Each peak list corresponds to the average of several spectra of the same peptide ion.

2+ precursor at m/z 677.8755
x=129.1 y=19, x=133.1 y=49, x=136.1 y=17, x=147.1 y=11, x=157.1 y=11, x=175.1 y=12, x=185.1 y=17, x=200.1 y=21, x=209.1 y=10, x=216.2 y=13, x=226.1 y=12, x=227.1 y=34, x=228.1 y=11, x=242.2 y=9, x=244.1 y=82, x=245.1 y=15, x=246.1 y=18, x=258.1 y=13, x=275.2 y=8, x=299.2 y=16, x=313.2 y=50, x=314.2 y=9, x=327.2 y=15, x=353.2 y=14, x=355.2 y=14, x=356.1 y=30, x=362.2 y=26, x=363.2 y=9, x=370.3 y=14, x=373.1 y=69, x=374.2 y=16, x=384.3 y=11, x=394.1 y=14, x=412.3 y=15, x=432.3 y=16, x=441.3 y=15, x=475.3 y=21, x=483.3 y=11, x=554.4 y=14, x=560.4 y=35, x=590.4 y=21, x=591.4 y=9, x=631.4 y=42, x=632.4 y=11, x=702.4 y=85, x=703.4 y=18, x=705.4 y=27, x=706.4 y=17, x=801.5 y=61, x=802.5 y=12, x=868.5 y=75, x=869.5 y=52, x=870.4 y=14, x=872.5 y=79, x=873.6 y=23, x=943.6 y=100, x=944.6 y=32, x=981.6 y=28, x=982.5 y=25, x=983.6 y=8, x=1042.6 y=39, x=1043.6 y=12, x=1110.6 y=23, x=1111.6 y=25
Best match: IAQVAAVAAGAGEAR (0.99)
PTMs: none | Bonds covered: 11 of 14
Fragment ions: 175.1 y1, 246.1 y2, 432.3 y4, 560.4 y6, 631.4 y7, 702.4 y8, 801.5 y9, 872.5 y10, 943.6 y11, 1042.6 y12, 185.1 b2, 313.2 b3, 412.3 b4, 483.3 b5, 554.4 b6, 384.3 a4, 157.1 a2 or y1-H2O, 632.4 y7+i, 703.4 y8+i, 802.5 y9+i, 873.6 y10+i, 944.6 y11+i, 1043.6 y12+i

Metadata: Sample source (organism): Zea mays. Fragmentation type: HCD. The fragment scans are low resolution (about ±0.5 m/z).